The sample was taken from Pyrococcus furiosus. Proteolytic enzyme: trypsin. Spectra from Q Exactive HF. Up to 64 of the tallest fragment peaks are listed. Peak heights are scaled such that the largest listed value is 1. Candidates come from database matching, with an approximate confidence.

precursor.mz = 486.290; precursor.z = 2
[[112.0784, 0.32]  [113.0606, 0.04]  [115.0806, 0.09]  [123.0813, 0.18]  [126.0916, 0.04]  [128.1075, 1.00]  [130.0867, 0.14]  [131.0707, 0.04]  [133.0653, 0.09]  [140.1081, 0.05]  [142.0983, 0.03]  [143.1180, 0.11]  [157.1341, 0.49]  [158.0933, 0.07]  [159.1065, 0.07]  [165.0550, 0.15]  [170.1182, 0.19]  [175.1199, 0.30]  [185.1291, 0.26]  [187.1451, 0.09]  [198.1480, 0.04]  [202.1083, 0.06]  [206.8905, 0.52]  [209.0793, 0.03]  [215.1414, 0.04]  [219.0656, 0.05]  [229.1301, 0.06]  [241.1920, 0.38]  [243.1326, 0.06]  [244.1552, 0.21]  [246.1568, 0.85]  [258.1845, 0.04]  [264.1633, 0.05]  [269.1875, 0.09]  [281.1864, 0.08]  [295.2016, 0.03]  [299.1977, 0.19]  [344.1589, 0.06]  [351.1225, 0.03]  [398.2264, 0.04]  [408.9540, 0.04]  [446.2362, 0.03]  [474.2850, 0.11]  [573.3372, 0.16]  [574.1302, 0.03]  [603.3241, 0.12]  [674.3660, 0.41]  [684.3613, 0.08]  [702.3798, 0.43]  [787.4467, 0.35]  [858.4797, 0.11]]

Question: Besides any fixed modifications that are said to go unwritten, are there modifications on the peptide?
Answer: No reportable modification.

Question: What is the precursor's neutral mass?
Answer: 970.565 Da [(m/z − 1.00728) × 2].

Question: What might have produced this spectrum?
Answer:
- LAIAEWLR: 99%

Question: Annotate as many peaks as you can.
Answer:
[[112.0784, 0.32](none)  [113.0606, 0.04](none)  [115.0806, 0.09](none)  [123.0813, 0.18](none)  [126.0916, 0.04](none)  [128.1075, 1.00](none)  [130.0867, 0.14](none)  [131.0707, 0.04](none)  [133.0653, 0.09](none)  [140.1081, 0.05](none)  [142.0983, 0.03](none)  [143.1180, 0.11](none)  [157.1341, 0.49](a2)  [158.0933, 0.07](y1-NH3)  [159.1065, 0.07](none)  [165.0550, 0.15](none)  [170.1182, 0.19](none)  [175.1199, 0.30](y1)  [185.1291, 0.26](b2)  [187.1451, 0.09](none)  [198.1480, 0.04](none)  [202.1083, 0.06](none)  [206.8905, 0.52](none)  [209.0793, 0.03](none)  [215.1414, 0.04](none)  [219.0656, 0.05](none)  [229.1301, 0.06](none)  [241.1920, 0.38](none)  [243.1326, 0.06](none)  [244.1552, 0.21](none)  [246.1568, 0.85](none)  [258.1845, 0.04](none)  [264.1633, 0.05](none)  [269.1875, 0.09](none)  [281.1864, 0.08](none)  [295.2016, 0.03](none)  [299.1977, 0.19](none)  [344.1589, 0.06](none)  [351.1225, 0.03](none)  [398.2264, 0.04](none)  [408.9540, 0.04](none)  [446.2362, 0.03](none)  [474.2850, 0.11](y3)  [573.3372, 0.16](none)  [574.1302, 0.03](none)  [603.3241, 0.12](y4)  [674.3660, 0.41](y5)  [684.3613, 0.08](b6)  [702.3798, 0.43](none)  [787.4467, 0.35](y6)  [858.4797, 0.11](y7)]